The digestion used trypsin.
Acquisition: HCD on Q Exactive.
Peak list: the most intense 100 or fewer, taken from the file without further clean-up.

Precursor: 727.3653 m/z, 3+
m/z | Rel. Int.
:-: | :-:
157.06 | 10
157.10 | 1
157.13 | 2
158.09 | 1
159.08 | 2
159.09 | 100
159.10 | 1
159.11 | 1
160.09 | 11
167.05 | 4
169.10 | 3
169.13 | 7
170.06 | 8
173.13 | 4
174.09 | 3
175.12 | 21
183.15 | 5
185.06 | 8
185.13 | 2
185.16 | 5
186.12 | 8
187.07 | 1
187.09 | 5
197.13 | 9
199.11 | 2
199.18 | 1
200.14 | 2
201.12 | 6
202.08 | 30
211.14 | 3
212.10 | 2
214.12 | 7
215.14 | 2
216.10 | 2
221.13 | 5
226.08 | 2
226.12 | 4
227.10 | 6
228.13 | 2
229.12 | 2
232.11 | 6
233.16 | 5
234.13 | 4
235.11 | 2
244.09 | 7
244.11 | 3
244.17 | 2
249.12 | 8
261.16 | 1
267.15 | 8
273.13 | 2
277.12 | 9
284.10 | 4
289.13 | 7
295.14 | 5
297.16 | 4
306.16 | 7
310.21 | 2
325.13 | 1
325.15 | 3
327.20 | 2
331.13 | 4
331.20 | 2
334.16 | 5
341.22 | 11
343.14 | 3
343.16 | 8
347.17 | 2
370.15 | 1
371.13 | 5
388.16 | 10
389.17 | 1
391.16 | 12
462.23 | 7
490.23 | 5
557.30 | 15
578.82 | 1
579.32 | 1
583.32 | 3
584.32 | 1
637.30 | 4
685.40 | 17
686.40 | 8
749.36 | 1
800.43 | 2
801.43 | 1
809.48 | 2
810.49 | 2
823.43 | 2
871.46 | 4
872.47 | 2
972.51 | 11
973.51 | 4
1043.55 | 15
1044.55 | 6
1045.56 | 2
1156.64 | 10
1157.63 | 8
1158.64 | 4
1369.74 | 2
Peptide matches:
1) SNWFFENVIATADKPLGDR (99%)
Theoretical neutral mass: 2179.0698 Da | Intensity explained: 70% | Cleavages seen: 13 of 18 | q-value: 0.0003 | Precursor neutral mass: 2179.074 Da
Assigned peaks: Imm-W = 159.09; b2 = 202.08; y1 = 175.12; y6 = 685.40; y10 = 1043.55; y5 = 557.30; internal FEN = 391.16; Imm-W iso1 = 160.09; y9 = 972.51; b3 = 388.16; y11 = 1156.64; internal FE = 277.12; internal NV-CO = 186.12; b2-NH3 = 185.06; internal FF-CO = 267.15; internal FE-CO = 249.12; y6 iso1 = 686.40; y11 iso1 = 1157.63; internal ENV = 343.16; internal EN = 244.09; internal WF-CO = 306.16; internal NV = 214.12; y10 iso1 = 1044.55; internal PL-CO = 183.15; internal FF = 295.14; internal WF = 334.16; internal FENV = 490.23; b3-NH3 = 371.13; y8 = 871.46; y9 iso1 = 973.51; y11 iso2 = 1158.64; internal ENV-H2O = 325.15; internal PL = 211.14; y3++ = 174.09; internal EN-CO = 216.10; y3 = 347.17; y13 = 1369.74; internal IA = 185.13; y7 = 800.43; y15++ = 823.43; internal NVI = 327.20; y8 iso1 = 872.47; y10 iso2 = 1045.56; internal EN-H2O = 226.08; internal IA-CO = 157.13; y11++ = 578.82; b3-H2O = 370.15; y11++ iso1 = 579.32; y1-NH3 = 158.09; y7 iso1 = 801.43; b3 iso1 = 389.17; internal AD = 187.07